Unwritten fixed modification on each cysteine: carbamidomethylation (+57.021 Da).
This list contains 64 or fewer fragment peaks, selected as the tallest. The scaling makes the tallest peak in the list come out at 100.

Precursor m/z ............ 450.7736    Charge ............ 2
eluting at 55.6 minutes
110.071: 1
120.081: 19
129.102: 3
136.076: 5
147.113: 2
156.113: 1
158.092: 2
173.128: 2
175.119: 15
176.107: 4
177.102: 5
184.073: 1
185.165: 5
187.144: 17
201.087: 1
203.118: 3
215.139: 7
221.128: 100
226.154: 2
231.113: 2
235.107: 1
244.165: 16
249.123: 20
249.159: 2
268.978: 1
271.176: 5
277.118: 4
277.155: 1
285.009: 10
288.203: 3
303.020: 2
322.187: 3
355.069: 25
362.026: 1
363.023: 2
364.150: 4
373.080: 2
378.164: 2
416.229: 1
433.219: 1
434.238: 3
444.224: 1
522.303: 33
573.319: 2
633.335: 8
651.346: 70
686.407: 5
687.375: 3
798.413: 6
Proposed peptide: TLLTIDPK, 90%
Elemental formula: C41H73N9O13
Monoisotopic mass: 899.5328 Da
Mass error: -0.2 ppm
Matched intensity: 12%
Bond coverage: 4 of 7
Annotated peaks: 147.113 y1; 244.165 y2; 573.319 y5; 686.407 y6; 215.139 b2; 129.102 y1-H2O; 226.154 y2-H2O; 187.144 a2
Likely also present: TFEAYIR (2+), giving 175.119 y1; 249.123 b2; 288.203 y2; 378.164 b3; 522.303 y4; 651.346 y5; 798.413 y6

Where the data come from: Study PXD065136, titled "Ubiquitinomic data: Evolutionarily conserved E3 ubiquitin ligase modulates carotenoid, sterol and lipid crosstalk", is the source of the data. Organism(s): Phaffia rhodozyma. Conditions of this sample: strain: CBS 6938; material: cells; time: 12 h culture; extract: K-ε-GG ubiquitin remnant peptide enrichment. Enzyme used for proteolysis: trypsin. Instrument = Q Exactive HF-X; fragmentation = HCD.